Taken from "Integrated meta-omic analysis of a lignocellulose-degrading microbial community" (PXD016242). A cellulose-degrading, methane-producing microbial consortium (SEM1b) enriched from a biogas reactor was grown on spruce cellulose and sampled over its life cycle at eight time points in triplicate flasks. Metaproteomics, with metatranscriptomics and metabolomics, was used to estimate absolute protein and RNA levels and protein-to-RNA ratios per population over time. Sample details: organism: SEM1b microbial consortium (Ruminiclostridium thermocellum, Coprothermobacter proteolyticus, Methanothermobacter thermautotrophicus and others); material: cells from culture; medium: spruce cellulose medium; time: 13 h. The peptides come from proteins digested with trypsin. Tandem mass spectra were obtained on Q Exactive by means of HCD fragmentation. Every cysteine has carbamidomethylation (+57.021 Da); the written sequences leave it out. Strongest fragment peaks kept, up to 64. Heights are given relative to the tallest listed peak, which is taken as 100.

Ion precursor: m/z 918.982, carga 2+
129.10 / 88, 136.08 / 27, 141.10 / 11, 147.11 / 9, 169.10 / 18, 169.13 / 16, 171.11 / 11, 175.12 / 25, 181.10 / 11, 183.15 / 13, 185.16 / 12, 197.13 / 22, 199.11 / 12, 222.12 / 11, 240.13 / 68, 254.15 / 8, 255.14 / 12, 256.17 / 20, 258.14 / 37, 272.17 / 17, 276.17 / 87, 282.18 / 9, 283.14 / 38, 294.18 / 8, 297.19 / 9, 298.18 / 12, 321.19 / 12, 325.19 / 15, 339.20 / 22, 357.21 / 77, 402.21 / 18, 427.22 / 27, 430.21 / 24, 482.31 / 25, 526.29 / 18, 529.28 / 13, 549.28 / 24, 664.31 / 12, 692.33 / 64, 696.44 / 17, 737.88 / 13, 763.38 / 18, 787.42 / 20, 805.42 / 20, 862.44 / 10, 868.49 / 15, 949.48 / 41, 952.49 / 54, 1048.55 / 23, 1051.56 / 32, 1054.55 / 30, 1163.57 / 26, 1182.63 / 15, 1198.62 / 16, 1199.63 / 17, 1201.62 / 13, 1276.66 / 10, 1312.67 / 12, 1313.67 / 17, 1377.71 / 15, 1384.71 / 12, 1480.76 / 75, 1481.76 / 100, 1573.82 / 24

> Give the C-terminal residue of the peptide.
Arginine (R)

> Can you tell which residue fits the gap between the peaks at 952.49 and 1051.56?
For a gap of 99.07, the match is valine (V), with residue mass 99.07.

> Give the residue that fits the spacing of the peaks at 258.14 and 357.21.
The distance between the peaks is 99.07, which fits the residue mass of valine (V), 99.07.

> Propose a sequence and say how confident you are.
EKVPANFVFLPGFDTR (secure)

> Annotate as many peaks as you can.
- y1+, 175.12
- y2+, 276.17
- y6+, 692.33
- y7+, 805.42
- y8+, 952.49
- y9+, 1051.56
- y9++, 526.29
- y10+, 1198.62
- y11+, 1312.67
- y13+, 1480.76
- b2+, 258.14
- b3+, 357.21
- y7-H2O+, 787.42
- b2-H2O+, 240.13
- b3-H2O+, 339.20
- internal-PAN, 283.14
- internal-PANF, 430.21
- internal-PANFV, 529.28
- y10+ isotope, 1199.63
- y11+ isotope, 1313.67
- y13+ isotope, 1481.76

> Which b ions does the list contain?
b2 and b3.

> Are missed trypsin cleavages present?
n = 1; after K2.

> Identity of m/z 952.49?
At m/z 952.49 the ion is y8+, which denotes the last 8 residues (FLPGFDTR), charge 1+.